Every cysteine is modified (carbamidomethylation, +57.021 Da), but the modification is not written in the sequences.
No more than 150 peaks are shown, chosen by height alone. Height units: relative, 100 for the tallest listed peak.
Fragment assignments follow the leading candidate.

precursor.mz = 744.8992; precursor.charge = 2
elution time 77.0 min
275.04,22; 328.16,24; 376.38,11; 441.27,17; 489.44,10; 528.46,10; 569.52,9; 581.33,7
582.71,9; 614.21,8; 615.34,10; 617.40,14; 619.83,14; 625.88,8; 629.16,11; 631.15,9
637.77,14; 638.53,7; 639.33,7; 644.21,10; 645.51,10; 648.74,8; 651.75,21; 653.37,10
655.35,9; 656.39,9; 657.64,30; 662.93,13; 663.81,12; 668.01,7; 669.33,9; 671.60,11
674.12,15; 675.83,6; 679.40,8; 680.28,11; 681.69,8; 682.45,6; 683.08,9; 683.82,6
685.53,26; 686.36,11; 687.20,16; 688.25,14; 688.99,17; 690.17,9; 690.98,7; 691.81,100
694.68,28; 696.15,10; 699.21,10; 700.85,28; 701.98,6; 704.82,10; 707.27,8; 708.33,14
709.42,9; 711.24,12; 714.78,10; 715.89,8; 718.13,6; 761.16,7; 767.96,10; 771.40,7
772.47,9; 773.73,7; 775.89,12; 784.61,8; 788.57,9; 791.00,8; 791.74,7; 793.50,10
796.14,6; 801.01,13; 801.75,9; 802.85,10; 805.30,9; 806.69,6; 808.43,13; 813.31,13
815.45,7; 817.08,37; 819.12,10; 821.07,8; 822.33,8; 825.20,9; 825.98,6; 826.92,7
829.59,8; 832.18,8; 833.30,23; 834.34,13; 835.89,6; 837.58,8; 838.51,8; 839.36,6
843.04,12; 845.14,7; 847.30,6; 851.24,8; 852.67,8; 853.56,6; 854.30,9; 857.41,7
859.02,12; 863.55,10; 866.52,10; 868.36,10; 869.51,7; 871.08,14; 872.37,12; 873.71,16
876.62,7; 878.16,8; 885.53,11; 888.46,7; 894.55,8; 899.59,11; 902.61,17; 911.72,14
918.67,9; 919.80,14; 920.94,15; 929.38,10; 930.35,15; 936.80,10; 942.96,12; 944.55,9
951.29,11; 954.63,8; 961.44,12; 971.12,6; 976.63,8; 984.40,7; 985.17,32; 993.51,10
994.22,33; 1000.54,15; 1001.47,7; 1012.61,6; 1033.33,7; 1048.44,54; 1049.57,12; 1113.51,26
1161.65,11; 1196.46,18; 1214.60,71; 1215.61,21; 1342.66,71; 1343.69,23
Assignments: 275.04 (y2) | 617.40 (y5) | 833.30 (y7) | 961.44 (y8) | 1048.44 (y9) | 1161.65 (y10) | 581.33 (y10^2) | 328.16 (b3) | 441.27 (b4) | 872.37 (b8) | 1113.51 (b10) | 1214.60 (b11) | 1342.66 (b12) | 815.45 (y7-H2O) | 639.33 (b6-NH3) | 834.34 (y7 isotope) | 1049.57 (y9 isotope) | 1215.61 (b11 isotope) | 1343.69 (b12 isotope)
Top hit: DVLISQSEQLTKQ (0.99)
Theoretical neutral mass: 1487.7831 Da
Backbone bonds with an ion: 8 of 12
From protein: V-type proton ATPase subunit C (vma5, Q9HDW6)
Species: Schizosaccharomyces pombe
Order not shown by the fragments: D1-L3, S7-E8, Q9-L10

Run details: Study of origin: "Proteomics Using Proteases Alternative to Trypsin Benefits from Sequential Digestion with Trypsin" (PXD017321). Taxonomy: Schizosaccharomyces pombe OY26. The sample: strain: oy26; material: whole cell lysate; extract: in-gel digest with AspN. The proteins had been digested by Asp-N. How were the spectra acquired? On LTQ Orbitrap Elite, using CID. Fragments were measured at unit resolution, so match them within 0.5 m/z.